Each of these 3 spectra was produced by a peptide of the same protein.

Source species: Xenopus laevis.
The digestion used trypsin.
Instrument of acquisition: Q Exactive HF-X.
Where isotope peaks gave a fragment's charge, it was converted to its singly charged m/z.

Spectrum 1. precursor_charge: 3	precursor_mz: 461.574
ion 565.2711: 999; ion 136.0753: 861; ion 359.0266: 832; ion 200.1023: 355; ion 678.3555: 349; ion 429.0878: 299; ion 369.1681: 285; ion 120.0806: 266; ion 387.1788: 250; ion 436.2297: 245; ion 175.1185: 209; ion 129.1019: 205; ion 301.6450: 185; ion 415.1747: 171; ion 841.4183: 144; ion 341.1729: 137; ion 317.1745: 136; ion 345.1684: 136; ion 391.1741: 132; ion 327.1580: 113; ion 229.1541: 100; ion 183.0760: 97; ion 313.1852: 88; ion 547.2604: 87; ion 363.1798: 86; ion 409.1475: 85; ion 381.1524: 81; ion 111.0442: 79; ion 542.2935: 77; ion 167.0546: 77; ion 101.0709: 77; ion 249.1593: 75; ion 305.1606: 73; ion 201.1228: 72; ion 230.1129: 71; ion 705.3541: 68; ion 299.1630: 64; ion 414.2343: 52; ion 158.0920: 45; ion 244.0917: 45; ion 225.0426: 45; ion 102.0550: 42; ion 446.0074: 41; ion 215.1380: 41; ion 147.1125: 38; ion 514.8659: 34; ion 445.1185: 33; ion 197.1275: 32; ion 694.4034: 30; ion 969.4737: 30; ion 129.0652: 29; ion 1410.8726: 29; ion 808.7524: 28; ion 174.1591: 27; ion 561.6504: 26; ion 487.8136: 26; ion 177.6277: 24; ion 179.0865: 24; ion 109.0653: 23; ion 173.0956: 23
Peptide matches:
1. AQLTQYIENFR | 0.99
What each peak is: 101.0709 is immonium Q; 102.0550 is immonium E; 120.0806 is immonium F; 136.0753 is immonium Y; 158.0920 is y1-NH3; 175.1185 is y1; 183.0760 is b2-NH3; 197.1275 is internal LT-H2O; 200.1023 is b2; 215.1380 is internal LT; 230.1129 is internal TQ; 244.0917 is internal EN; 305.1606 is y2-NH3; 313.1852 is b3; 414.2343 is b4; 436.2297 is y3; 542.2935 is b5; 547.2604 is y4-H2O; 565.2711 is y4; 678.3555 is y5; 705.3541 is b6; 841.4183 is y6; 969.4737 is y7

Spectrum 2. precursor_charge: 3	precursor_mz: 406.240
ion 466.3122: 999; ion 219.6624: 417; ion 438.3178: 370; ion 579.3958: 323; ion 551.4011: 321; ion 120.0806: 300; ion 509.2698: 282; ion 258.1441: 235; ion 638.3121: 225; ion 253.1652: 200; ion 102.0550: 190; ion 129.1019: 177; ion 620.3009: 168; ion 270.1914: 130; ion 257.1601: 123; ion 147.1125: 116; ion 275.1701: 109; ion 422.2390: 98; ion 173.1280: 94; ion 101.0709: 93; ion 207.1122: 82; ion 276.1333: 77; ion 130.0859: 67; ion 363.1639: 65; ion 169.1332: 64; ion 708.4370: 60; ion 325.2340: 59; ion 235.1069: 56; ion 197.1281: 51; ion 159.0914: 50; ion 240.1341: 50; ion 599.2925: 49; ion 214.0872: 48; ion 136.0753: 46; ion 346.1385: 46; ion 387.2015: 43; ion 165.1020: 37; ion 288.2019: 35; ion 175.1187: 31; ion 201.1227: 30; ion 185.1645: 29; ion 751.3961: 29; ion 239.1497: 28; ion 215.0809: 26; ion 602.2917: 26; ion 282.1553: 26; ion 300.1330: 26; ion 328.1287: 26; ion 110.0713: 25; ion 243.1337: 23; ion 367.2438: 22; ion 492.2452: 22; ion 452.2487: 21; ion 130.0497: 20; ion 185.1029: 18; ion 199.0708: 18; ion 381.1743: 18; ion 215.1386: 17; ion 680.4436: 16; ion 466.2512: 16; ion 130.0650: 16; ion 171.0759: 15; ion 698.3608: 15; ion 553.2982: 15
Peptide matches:
1. IRPVLESFQK | 0.99
What each peak is: 101.0709 is immonium Q; 102.0550 is immonium E; 120.0806 is immonium F; 129.1019 is y1-H2O; 130.0859 is y1-NH3; 147.1125 is y1; 169.1332 is internal PV-CO; 175.1187 is b3-H2O 2+; 197.1281 is internal PV; 207.1122 is internal SF-CO; 215.1386 is internal LE-CO; 235.1069 is internal SF; 243.1337 is internal LE; 253.1652 is b2-NH3; 257.1601 is y2-H2O; 258.1441 is y2-NH3; 270.1914 is b2; 275.1701 is y2; 276.1333 is internal FQ; 363.1639 is internal SFQ; 367.2438 is b3; 422.2390 is y3; 438.3178 is a4; 466.3122 is b4; 492.2452 is y4-NH3; 509.2698 is y4; 551.4011 is a5; 579.3958 is b5; 620.3009 is y5-H2O; 638.3121 is y5; 680.4436 is a6; 708.4370 is b6; 751.3961 is y6

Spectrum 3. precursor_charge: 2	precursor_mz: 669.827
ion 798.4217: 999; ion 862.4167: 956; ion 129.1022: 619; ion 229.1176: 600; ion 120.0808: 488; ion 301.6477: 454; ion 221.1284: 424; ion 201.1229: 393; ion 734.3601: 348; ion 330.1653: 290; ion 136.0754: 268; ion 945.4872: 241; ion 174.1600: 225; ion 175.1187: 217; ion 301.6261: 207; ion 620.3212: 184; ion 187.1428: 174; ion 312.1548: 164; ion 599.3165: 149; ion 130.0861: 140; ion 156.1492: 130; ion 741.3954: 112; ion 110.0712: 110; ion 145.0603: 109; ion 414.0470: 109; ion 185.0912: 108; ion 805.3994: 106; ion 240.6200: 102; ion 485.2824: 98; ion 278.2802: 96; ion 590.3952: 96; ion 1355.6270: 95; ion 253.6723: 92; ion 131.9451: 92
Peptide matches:
1. LDTFGANAM(ox)NLR | 0.99
What each peak is: 120.0808 is immonium F; 175.1187 is y1; 201.1229 is a2; 229.1176 is b2; 312.1548 is b3-H2O; 330.1653 is b3; 485.2824 is y4-CH4SO; 620.3212 is y5; 734.3601 is y6; 741.3954 is y7-CH4SO; 798.4217 is y8-CH4SO; 805.3994 is y7; 862.4167 is y8; 945.4872 is y9-CH4SO

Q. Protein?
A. Apolipoprotein A-I L homeolog precursor (apoa1.L, Q7ZYS5).

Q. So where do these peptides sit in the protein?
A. LDTFGANAMNLR (73-84), IRPVLESFQK (113-122), AQLTQYIENFR (210-220).

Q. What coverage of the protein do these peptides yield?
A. 33 out of 260 residues (13%).